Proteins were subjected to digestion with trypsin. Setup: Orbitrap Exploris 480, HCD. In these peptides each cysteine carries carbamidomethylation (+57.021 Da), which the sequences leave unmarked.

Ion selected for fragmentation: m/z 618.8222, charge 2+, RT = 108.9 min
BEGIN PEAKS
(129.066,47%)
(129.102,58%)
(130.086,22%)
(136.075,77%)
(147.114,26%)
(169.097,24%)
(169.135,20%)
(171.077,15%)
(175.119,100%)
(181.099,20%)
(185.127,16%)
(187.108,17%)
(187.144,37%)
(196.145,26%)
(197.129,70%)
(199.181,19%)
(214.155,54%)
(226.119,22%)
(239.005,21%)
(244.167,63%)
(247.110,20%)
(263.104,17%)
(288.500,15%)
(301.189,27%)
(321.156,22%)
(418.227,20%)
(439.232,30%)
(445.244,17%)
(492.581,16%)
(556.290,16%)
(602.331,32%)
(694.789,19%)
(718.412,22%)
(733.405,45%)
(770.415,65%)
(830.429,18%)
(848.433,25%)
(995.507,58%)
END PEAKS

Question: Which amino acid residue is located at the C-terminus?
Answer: Arginine (R).

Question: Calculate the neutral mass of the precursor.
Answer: 1235.630 Da, the result of (m/z minus 1.00728) times 2.

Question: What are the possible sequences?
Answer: QIFDTTIGWR (confidence 99%)

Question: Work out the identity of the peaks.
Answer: {"175.119": "y1", "418.227": "y3", "733.405": "y6", "848.433": "y7", "995.507": "y8", "830.429": "y7-H2O", "214.155": "a2"}

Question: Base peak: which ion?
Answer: m/z 175.119 is due to y1, that is, the last residue (R), charge 1+.

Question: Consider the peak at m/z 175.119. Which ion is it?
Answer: The ion observed at m/z 175.119 is y1. It represents the last residue (R), charge 1+.

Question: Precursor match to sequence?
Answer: m/z (calc) = 618.8222; error = 0.0 ppm.

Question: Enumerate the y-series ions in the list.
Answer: y1, y3, y6, y7 and y8.